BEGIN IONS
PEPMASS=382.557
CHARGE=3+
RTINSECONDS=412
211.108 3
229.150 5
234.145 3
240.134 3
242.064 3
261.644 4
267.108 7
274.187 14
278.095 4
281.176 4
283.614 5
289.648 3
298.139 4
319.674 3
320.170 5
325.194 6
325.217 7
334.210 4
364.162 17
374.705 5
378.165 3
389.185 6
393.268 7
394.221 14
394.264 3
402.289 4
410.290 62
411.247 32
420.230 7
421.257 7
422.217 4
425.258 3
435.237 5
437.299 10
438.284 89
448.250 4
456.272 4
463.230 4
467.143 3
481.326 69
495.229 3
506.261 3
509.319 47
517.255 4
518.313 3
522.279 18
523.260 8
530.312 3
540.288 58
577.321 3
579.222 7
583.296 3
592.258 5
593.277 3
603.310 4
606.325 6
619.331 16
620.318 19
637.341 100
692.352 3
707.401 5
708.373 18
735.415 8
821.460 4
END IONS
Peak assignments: y2 +VR = 274.187 | y3 +H = 411.247 | y4 +E = 540.288 | y5 +P = 637.341 | y6 +A = 708.373 | y7 +L = 821.460 | b3 +RAP = 325.194 | b4 +L = 438.284 | b5 +A = 509.319 | b7 +PE = 735.415 | y3-NH3 = 394.221 | y4-H2O = 522.279 | y4-NH3 = 523.260 | y4-H2O^2 = 261.644 | y5-H2O = 619.331 | y5-NH3 = 620.318 | b4-NH3 = 421.257 | a4 = 410.290 | a5 = 481.326 | internal-EH = 267.108 | internal-APE = 298.139 | internal-PEH = 364.162 | internal-PEHV = 463.230
Peptide candidates:
1. RAPLAPEHVR - 99%
Modified residues: none; Bond coverage: 6 of 9

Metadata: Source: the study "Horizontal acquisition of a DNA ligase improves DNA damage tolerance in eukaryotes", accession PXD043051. The biological source of the sample is Adineta vaga. The sample: material: whole animal soluble protein extract. The peptides result from digestion with trypsin. The mass spectrometer used for acquisition was timsTOF Pro.